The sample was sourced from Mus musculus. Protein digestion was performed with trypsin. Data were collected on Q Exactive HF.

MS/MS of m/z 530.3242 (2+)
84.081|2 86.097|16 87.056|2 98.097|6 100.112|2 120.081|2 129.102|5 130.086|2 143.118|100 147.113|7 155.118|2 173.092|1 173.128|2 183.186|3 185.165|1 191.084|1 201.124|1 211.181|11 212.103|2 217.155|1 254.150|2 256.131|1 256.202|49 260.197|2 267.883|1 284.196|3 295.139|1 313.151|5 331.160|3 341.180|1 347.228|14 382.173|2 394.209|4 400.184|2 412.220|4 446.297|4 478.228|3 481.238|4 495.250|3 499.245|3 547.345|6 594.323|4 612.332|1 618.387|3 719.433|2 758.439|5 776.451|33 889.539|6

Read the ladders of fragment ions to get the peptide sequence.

Precursor: m/z 530.3242; charge: 2+; neutral mass: 1058.634 Da.

The y ions, taken from the C-terminus, build up from water plus a proton (19.018):
y1 147.113: +128.095 = K
y2 260.197: +113.084 = L/I
y3 347.228: +87.031 = S
y4 446.297: +99.069 = V
y5 547.345: +101.048 = T
y6 618.387: +71.042 = A
y7 719.433: +101.046 = T
y8 776.451: +57.018 = G
y9 889.539: +113.088 = L/I
Step from the final y ion to the whole peptide (MH+): 170.10 = L/I with the terminal +57.02

The spectrum matches [+57.0215]-LIGTATVSLK, whose calculated mass is 1058.634 Da. The ladders do not distinguish L from I.

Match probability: 0.90
Fragment assignments: 147.113 [y1]; 260.197 [y2]; 347.228 [y3]; 446.297 [y4]; 547.345 [y5]; 618.387 [y6]; 719.433 [y7]; 776.451 [y8]; 889.539 [y9]; 284.196 [b2]; 129.102 [y1-H2O]; 130.086 [y1-NH3]; 758.439 [y8-H2O]; 143.118 [a1]; 256.202 [a2]; 173.092 [int TA]; 173.128 [int TV-CO]; 201.124 [int TV]; 331.160 [int GTAT]; 84.081 [imm. K-NH3]; 86.097 [imm. L/I]